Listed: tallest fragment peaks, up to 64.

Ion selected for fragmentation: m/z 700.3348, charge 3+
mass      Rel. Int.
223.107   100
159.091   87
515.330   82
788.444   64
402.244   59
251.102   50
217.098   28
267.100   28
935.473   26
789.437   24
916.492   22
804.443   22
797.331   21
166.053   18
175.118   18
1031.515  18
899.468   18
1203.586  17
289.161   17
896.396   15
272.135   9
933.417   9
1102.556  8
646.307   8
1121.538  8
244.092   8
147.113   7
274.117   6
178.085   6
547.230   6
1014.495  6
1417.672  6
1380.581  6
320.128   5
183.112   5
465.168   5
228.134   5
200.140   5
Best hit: SYTSDKDVTADQSWIINR (probable)
Modifications: none | Elemental formula: C90H139N25O33 | Calculated monoisotopic mass: 2097.9967 Da | Precursor mass error: -6.7 ppm | Intensity explained: 73% | Backbone bonds with an ion: 11 of 17 | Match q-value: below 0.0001 | Residues the ladder does not order: S1-Y2, T3-D7, S13-W14
Annotated peaks:
  175.118 y1
  289.161 y2
  402.244 y3
  515.330 y4
  788.444 y6
  916.492 y7
  1031.515 y8
  1102.556 y9
  251.102 b2
  797.331 b7
  896.396 b8
  272.135 y2-NH3
  899.468 y7-NH3
  1014.495 y8-NH3
  1380.581 b13-H2O
  223.107 a2
  200.140 IN-CO internal
  228.134 IN internal
  244.092 DQ internal
  274.117 SW internal
  159.091 imm(W)

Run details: Source species: Streptococcus mutans serotype C. Recorded for this sample: material: cytoplasmic membrane; medium: Terleckyj defined medium; genotype: srtA deletion. Enzymatic digestion was performed using trypsin. Measurements were performed with Q Exactive HF as the instrument.